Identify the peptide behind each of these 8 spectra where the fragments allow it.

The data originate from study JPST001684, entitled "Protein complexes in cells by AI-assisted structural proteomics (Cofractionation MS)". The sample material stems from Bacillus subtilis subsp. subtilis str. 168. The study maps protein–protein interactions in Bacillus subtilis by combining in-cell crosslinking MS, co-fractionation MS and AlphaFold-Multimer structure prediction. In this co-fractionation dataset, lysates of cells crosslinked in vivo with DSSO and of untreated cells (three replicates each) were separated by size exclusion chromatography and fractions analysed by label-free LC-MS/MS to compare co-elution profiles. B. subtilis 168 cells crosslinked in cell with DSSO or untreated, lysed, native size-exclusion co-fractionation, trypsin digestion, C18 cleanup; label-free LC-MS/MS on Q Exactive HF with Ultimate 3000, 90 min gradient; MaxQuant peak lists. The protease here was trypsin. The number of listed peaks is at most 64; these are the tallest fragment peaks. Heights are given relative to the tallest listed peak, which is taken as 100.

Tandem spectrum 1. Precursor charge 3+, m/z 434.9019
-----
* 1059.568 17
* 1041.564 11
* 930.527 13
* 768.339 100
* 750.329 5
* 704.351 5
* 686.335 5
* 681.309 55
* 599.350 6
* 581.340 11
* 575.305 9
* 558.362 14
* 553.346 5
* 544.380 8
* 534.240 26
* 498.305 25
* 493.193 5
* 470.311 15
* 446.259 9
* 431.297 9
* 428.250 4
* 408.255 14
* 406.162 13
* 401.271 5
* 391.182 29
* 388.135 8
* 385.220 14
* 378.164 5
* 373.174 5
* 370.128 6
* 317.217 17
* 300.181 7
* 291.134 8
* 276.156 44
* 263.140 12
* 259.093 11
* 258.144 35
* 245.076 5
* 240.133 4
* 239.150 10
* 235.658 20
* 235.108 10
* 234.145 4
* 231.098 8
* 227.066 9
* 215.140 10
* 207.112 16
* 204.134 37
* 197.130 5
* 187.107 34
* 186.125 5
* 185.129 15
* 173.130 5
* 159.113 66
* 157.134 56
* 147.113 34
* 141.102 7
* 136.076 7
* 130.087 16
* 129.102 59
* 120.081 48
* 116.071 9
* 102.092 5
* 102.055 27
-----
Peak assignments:
m/z 147.113: y1 +K
m/z 204.134: y2 +G
m/z 317.217: y3 +L
m/z 159.113: y3^2+
m/z 446.259: y4 +E
m/z 575.305: y5 +E
m/z 704.351: y6 +E
m/z 385.220: b3 +VRD[+14.0157]
m/z 498.305: b4 +L
m/z 599.350: b5 +T
m/z 300.181: b5^2+
m/z 129.102: y1-18
m/z 130.087: y1-17
m/z 186.125: y2-18
m/z 187.107: y2-17
m/z 428.250: y4-18
m/z 686.335: y6-18
m/z 239.150: b2-17
m/z 120.081: b2-17^2+
m/z 581.340: b5-18
m/z 470.311: a4
m/z 370.128: internal EEE-18
m/z 388.135: internal EEE
m/z 102.055: imm(E)
Top hit: VRD[+14.0157]LTEEELGK
Estimated probability: 0.75
Other possibilities: VR[+14.0157]DLTEEELGK - 0.10
Same sequence; the site is what is uncertain.

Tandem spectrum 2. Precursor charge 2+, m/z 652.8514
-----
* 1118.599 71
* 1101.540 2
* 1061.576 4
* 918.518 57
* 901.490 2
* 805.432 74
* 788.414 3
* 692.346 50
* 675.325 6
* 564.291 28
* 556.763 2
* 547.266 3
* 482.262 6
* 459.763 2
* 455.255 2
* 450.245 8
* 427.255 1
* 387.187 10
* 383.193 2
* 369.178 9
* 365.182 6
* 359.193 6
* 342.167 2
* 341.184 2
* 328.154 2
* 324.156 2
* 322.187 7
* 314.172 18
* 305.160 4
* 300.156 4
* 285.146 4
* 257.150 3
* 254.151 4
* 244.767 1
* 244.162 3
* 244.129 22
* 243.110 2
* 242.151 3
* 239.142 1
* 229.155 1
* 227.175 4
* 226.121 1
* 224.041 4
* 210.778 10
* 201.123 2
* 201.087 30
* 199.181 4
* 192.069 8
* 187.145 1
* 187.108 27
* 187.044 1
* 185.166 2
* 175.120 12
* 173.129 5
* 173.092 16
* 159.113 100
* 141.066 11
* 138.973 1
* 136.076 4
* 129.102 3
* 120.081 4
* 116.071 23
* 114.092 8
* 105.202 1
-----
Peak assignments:
m/z 175.120: y1 +R
m/z 322.187: y2 +F
m/z 450.245: y3 +Q
m/z 564.291: y4 +N
m/z 692.346: y5 +Q
m/z 805.432: y6 +L
m/z 918.518: y7 +L
m/z 459.763: y7^2+
m/z 1061.576: y8 +E[+14.0157]
m/z 1118.599: y9 +G
m/z 187.108: b2 +SV
m/z 244.129: b3 +G
m/z 387.187: b4 +E[+14.0157]
m/z 305.160: y2-17
m/z 547.266: y4-17
m/z 675.325: y5-17
m/z 788.414: y6-17
m/z 901.490: y7-17
m/z 226.121: b3-18
m/z 369.178: b4-18
m/z 482.262: b5-18
m/z 159.113: a2
m/z 359.193: a4
m/z 173.092: internal GE[+14.0157]-28
m/z 199.181: internal LL-28
m/z 201.087: internal GE[+14.0157]
m/z 227.175: internal LL
m/z 229.155: internal E[+14.0157]L-28
m/z 239.142: internal E[+14.0157]L-18
m/z 242.151: internal LQ
m/z 243.110: internal QN
m/z 257.150: internal E[+14.0157]L
m/z 300.156: internal VGE[+14.0157]
m/z 314.172: internal GE[+14.0157]L
m/z 427.255: internal GE[+14.0157]LL
m/z 120.081: imm(F)
Top hit: SVGE[+14.0157]LLQNQFR
Estimated probability: 0.90
Other possibilities: none in contention
Theoretical neutral mass: 1303.6884 Da

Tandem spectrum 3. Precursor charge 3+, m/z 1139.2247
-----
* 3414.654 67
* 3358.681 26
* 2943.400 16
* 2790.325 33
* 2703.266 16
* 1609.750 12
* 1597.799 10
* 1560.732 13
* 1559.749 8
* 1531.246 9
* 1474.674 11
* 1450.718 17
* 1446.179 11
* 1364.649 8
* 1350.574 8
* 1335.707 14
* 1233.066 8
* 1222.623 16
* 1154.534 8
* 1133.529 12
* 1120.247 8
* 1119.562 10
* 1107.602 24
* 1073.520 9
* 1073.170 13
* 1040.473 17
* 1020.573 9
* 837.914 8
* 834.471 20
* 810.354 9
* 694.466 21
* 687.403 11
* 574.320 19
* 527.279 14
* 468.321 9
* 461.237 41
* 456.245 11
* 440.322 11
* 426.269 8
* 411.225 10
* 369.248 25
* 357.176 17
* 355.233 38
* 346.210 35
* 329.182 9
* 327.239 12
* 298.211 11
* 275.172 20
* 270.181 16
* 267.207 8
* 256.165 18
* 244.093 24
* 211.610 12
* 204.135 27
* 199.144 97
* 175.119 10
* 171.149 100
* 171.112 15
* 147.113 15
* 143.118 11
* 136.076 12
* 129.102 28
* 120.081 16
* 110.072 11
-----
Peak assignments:
m/z 175.119: y1 +R
m/z 694.466: y6
m/z 2703.266: y24
m/z 2790.325: y25 +S
m/z 244.093: b3 +AGD
m/z 357.176: b4 +L
m/z 456.245: b5 +V
m/z 527.279: b6 +A
m/z 1119.562: y20-17^2+
m/z 2943.400: y27-17
m/z 329.182: a4
m/z 1133.529: prec-17^3+
m/z 110.072: imm(H)
Top hit: AGDLVAVSGM[+15.9949]EDIN[-17.0265]VGETVC[+71.0371]PVDHQDPLPVLR
Estimated probability: 0.25
Other possibilities: none in contention

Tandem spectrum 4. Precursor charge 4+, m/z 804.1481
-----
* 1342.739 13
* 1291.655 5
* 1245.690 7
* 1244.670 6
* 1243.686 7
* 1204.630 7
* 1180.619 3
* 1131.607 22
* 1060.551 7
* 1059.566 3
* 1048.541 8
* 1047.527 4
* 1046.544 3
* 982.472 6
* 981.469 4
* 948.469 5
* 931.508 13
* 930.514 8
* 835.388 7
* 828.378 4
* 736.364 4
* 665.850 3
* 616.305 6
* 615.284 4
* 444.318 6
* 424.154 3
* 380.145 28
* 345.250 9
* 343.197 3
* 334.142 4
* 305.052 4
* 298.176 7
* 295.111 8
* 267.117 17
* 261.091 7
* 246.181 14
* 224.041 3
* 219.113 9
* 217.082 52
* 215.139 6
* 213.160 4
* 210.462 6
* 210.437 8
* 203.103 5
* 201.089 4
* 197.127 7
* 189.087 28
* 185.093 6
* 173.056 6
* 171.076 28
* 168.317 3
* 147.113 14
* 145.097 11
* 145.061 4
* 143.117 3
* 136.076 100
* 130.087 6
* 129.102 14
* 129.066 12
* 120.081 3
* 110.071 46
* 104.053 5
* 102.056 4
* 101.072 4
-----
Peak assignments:
m/z 147.113: y1 +K
m/z 246.181: y2 +V
m/z 345.250: y3 +V
m/z 444.318: y4 +V
m/z 931.508: y9
m/z 1060.551: y10 +E
m/z 1244.670: y12 +LA
m/z 217.082: b2 +TD
m/z 380.145: b3 +Y
m/z 129.102: y1-18
m/z 130.087: y1-17
m/z 189.087: a2
m/z 145.061: internal SG
m/z 173.056: internal GD
m/z 197.127: internal PV
m/z 201.089: internal AE
m/z 213.160: internal IV
m/z 261.091: internal ME
m/z 267.117: internal YM-28
m/z 295.111: internal YM
m/z 298.176: internal PVT
m/z 424.154: internal YME
m/z 102.056: imm(E)
m/z 104.053: imm(M)
m/z 110.071: imm(H)
m/z 136.076: imm(Y)
Top hit: TDYMEPVTHTESGTAHIVLAEGDN[+0.9840]SIVVVK
Estimated probability: 0.75
Other possibilities: none in contention

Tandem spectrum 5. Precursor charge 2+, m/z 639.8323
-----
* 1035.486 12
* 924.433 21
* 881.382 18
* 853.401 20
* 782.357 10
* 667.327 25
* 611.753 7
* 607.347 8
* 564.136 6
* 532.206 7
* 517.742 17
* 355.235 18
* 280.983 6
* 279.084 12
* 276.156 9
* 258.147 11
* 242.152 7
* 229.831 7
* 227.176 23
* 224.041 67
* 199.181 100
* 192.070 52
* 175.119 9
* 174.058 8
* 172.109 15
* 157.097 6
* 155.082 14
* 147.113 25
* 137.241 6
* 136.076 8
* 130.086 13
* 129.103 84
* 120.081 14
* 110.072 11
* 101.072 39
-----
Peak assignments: none made
Top hit: not identified

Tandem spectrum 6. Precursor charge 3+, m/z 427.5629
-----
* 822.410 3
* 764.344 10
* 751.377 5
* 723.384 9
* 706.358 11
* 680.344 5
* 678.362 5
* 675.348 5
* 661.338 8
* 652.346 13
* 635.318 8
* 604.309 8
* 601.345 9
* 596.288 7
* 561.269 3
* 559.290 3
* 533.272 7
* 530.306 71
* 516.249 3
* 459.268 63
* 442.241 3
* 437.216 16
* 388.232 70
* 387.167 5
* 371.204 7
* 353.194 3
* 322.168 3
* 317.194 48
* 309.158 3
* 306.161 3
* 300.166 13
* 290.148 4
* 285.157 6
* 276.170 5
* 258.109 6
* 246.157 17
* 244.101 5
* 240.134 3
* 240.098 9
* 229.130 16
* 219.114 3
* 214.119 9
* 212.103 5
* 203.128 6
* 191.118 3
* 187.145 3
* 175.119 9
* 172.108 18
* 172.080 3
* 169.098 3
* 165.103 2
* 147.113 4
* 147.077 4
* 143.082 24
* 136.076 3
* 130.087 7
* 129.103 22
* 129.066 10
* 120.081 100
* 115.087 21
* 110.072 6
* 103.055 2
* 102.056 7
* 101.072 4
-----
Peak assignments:
m/z 246.157: y2 +GR[+14.0157]
m/z 317.194: y3 +A
m/z 388.232: y4 +A
m/z 459.268: y5 +A
m/z 530.306: y6 +A
m/z 601.345: y7 +A
m/z 276.170: b2 +FK
m/z 533.272: b4 +EQ
m/z 680.344: b5 +F
m/z 751.377: b6 +A
m/z 822.410: b7 +A
m/z 172.108: y1-17
m/z 229.130: y2-17
m/z 300.166: y3-17
m/z 371.204: y4-17
m/z 442.241: y5-17
m/z 516.249: b4-17
m/z 652.346: a5
m/z 723.384: a6
m/z 115.087: internal AA-28
m/z 129.066: internal AG
m/z 143.082: internal AA
m/z 191.118: internal FA-28
m/z 214.119: internal AAA
m/z 219.114: internal FA
m/z 240.098: internal EQ-18
m/z 258.109: internal EQ
m/z 285.157: internal AAAA
m/z 290.148: internal FAA
m/z 101.072: imm(Q)
m/z 102.056: imm(E)
m/z 120.081: imm(F)
Top hit: FKEQFAAAAAGR[+14.0157]
Estimated probability: 0.80
Other possibilities: none in contention

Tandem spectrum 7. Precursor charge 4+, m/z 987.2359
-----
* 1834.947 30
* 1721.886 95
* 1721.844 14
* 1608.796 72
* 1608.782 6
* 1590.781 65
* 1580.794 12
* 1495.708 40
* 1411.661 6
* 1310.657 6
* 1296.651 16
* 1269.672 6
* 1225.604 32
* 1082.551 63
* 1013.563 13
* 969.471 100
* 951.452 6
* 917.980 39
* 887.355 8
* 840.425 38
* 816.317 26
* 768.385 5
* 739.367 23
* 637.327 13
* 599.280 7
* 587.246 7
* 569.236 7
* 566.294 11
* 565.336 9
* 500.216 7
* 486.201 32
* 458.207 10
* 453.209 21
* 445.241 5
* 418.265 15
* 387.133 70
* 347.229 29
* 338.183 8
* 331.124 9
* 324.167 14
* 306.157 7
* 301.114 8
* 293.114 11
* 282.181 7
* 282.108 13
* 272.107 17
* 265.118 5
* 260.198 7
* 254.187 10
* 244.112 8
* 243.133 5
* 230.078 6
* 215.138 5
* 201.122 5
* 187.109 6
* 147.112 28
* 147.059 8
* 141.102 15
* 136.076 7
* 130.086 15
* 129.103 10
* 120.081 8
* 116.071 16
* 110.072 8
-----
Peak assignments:
m/z 147.112: y1 +K
m/z 260.198: y2 +I
m/z 347.229: y3 +S
m/z 418.265: y4 +A
m/z 565.336: y5 +F
m/z 739.367: y6 +C[+71.0371]
m/z 840.425: y7 +T
m/z 969.471: y8 +E
m/z 1082.551: y9 +I
m/z 1225.604: y10 +E[+14.0157]
m/z 1296.651: y11 +A
m/z 1411.661: y12 +D
m/z 187.109: b2 +SV
m/z 324.167: b3 +H
m/z 453.209: b4 +E
m/z 566.294: b5 +L
m/z 637.327: b6 +A
m/z 1495.708: b14
m/z 1608.796: b15 +I
m/z 1721.886: b16 +I
m/z 1834.947: b17 +L
m/z 917.980: b17^2+
m/z 129.103: y1-18
m/z 130.086: y1-17
m/z 201.122: y4-17^2+
m/z 951.452: y8-18
m/z 306.157: b3-18
m/z 1590.781: b15-18
m/z 1580.794: a15
m/z 215.138: internal TL
m/z 230.078: internal ND
m/z 243.133: internal EL
m/z 244.112: internal PC[+71.0371]-28
m/z 272.107: internal PC[+71.0371]
m/z 301.114: internal NDA
m/z 331.124: internal TND
m/z 387.133: internal PC[+71.0371]D
m/z 486.201: internal PC[+71.0371]DV
m/z 500.216: internal LPC[+71.0371]D
m/z 587.246: internal PC[+71.0371]DVT
m/z 110.072: imm(H)
m/z 120.081: imm(F)
Top hit: SVHELAGTLDRNDSIILPC[+71.0371]DVTNDAE[+14.0157]IETC[+71.0371]FASIK
Estimated probability: 0.40
Other possibilities: none in contention

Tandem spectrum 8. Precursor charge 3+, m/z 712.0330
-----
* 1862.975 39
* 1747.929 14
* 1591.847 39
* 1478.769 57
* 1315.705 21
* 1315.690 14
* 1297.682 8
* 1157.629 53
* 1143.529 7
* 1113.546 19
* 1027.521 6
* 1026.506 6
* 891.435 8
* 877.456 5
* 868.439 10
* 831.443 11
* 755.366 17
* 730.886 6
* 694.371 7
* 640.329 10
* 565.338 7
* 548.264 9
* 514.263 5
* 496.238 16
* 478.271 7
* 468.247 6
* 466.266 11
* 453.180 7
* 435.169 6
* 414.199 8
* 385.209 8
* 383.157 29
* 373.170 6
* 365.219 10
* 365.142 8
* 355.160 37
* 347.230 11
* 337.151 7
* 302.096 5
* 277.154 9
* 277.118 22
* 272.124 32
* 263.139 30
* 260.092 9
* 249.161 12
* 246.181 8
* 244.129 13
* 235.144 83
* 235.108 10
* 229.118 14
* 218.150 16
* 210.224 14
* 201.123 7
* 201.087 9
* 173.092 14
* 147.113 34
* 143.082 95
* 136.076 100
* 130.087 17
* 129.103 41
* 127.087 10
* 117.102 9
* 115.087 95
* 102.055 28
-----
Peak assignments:
m/z 147.113: y1 +K
m/z 218.150: y2 +A
m/z 365.219: y3 +F
m/z 466.266: y4 +T
m/z 565.338: y5 +V
m/z 694.371: y6 +E
m/z 831.443: y7 +H
m/z 1157.629: y10 +PTK
m/z 1315.705: y12 +GT
m/z 1478.769: y13 +Y
m/z 1591.847: y14 +L
m/z 1747.929: y16 +GV
m/z 1862.975: y17 +N[+0.9840]
m/z 143.082: b2 +AA
m/z 272.124: b3 +E
m/z 129.103: y1-18
m/z 130.087: y1-17
m/z 201.123: y2-17
m/z 1297.682: y12-18
m/z 730.886: y13-18^2+
m/z 115.087: a2
m/z 244.129: a3
m/z 173.092: internal AE-28
m/z 201.087: internal AE
m/z 229.118: internal EV
m/z 249.161: internal LY-28
m/z 277.154: internal LY
m/z 385.209: internal N[+0.9840]GVL
m/z 102.055: imm(E)
m/z 136.076: imm(Y)
Top hit: AAEN[+0.9840]GVLYGTPTKHEVTFAK
Estimated probability: 0.95
Other possibilities: none in contention
Theoretical neutral mass: 2133.0742 Da